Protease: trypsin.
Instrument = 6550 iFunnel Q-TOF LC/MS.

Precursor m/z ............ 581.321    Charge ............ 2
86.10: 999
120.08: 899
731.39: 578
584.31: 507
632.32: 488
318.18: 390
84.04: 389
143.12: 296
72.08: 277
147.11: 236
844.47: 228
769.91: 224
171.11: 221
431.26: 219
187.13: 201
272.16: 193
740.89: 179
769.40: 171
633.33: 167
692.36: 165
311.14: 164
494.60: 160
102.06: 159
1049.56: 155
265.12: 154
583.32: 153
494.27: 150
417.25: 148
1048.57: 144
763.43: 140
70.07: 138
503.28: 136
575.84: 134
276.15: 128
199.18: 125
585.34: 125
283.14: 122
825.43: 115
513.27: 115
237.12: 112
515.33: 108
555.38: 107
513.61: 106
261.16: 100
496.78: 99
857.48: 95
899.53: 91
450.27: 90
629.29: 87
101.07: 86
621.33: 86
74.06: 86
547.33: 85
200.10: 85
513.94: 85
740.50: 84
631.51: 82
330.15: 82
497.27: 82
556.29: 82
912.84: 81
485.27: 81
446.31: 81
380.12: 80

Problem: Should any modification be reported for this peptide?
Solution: No reportable modification.

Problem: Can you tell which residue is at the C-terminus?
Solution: It is lysine (K).

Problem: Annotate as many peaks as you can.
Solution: 147.11 -> y1, 276.15 -> y2, 503.28 -> y4, 632.32 -> y5, 731.39 -> y6, 844.47 -> y7, 1048.57 -> y9, 171.11 -> b2, 318.18 -> b3, 431.26 -> b4, 485.27 -> y4-18, 143.12 -> a2, 261.16 -> int. FL, 417.25 -> int. GFLV, 72.08 -> imm(V), 84.04 -> imm(E-18), 86.10 -> imm(L/I), 120.08 -> imm(F), 1049.56 -> y9 iso1

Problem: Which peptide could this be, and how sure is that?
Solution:
#1 LGFLVEQVEK (confidence 90%)

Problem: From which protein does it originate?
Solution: Dehydrogenase subunit (PP_1661, Q88MB3), residues 466 to 475.

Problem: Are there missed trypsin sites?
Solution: None were missed.

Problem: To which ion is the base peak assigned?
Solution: m/z 86.10 is labelled imm(L/I), which refers to the immonium ion of leucine or isoleucine.